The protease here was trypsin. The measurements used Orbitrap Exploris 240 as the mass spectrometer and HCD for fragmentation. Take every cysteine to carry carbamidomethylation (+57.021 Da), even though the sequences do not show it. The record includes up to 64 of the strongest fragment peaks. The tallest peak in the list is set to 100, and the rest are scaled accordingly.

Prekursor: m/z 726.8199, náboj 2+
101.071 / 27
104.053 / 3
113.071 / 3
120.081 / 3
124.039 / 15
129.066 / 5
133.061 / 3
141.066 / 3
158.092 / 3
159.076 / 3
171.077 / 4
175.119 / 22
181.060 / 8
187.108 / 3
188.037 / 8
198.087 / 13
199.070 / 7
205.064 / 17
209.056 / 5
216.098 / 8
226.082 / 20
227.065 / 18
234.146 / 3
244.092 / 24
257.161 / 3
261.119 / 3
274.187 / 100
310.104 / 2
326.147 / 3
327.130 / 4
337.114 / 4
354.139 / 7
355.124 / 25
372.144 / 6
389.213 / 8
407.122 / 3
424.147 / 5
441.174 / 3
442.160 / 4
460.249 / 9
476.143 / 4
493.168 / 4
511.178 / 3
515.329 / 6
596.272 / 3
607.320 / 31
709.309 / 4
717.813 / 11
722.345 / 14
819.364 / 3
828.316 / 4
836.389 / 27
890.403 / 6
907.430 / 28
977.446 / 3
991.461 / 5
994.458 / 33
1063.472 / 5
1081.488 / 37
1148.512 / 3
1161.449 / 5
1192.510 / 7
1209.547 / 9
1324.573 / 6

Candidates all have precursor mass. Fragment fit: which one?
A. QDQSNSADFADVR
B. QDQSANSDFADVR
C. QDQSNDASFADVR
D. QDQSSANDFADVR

D: QDQSSANDFADVR. Tally of matched b and y ions: 11 for A, 11 for B, 10 for C and 13 for D.

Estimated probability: 0.99
Assigned peaks:
  175.119 y1
  274.187 y2
  389.213 y3
  460.249 y4
  607.320 y5
  722.345 y6
  836.389 y7
  907.430 y8
  994.458 y9
  1081.488 y10
  1209.547 y11
  1324.573 y12
  244.092 b2
  158.092 y1-17
  257.161 y2-17
  819.364 y7-17
  890.403 y8-17
  1063.472 y10-18
  596.272 y11-18^2
  226.082 b2-18
  227.065 b2-17
  354.139 b3-18
  355.124 b3-17
  441.174 b4-18
  442.160 b4-17
  828.316 b8-18
  1161.449 b11-18
  101.071 a1
  216.098 a2
  717.813 p-18^2
  141.066 internal SA-18
  159.076 internal SA
  120.081 immonium F